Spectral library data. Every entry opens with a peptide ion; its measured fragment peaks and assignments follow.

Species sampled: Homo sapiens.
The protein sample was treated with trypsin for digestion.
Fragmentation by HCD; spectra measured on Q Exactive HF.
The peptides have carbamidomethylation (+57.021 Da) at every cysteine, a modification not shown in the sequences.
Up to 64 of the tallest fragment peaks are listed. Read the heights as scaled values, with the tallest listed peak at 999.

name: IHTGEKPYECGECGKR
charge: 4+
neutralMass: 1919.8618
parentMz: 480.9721
ms2:
  - [129.102, 999]
  - [130.086, 121]
  - [133.043, 138, "imm C(cam)"]
  - [136.076, 126, "imm Y"]
  - [147.113, 183]
  - [154.086, 462]
  - [159.076, 76]
  - [166.061, 324]
  - [172.097, 314]
  - [173.129, 76]
  - [175.119, 164, "y1"]
  - [192.123, 99]
  - [194.134, 103]
  - [197.128, 482]
  - [200.139, 104]
  - [210.026, 72]
  - [223.155, 146, "a2"]
  - [233.128, 94]
  - [234.123, 200]
  - [235.118, 125]
  - [239.113, 96]
  - [240.134, 113]
  - [242.660, 200]
  - [247.165, 65]
  - [251.150, 508, "b2"]
  - [260.636, 85, "y4^2"]
  - [261.123, 80]
  - [265.175, 92]
  - [270.181, 113]
  - [288.192, 266]
  - [351.219, 67]
  - [360.236, 135, "y3"]
  - [379.255, 92]
  - [387.996, 78]
  - [390.165, 64, "internal PYE"]
  - [419.178, 116, "y10^3"]
  - [423.710, 156]
  - [433.685, 135, "y7^2"]
  - [448.199, 163]
  - [448.450, 166]
  - [452.702, 183, "y15^4"]
  - [452.952, 122, "y15^4 isotope"]
  - [461.012, 221]
  - [471.239, 80]
  - [471.732, 110]
  - [471.767, 64]
  - [476.721, 105, "prec-NH3^4"]
  - [489.200, 96, "y8-H2O^2"]
  - [520.267, 202, "y4"]
  - [557.581, 159, "y14^3"]
  - [575.379, 101]
  - [579.737, 99, "y9^2"]
  - [628.263, 241, "y10^2"]
  - [645.357, 90]
  - [701.428, 106]
  - [706.330, 146, "y6"]
  - [709.354, 119]
  - [717.339, 92]
  - [732.424, 119]
  - [813.372, 69]
  - [831.384, 99]
  - [832.387, 103]
  - [845.434, 175]
  - [866.362, 130, "y7"]
Match confidence: 99%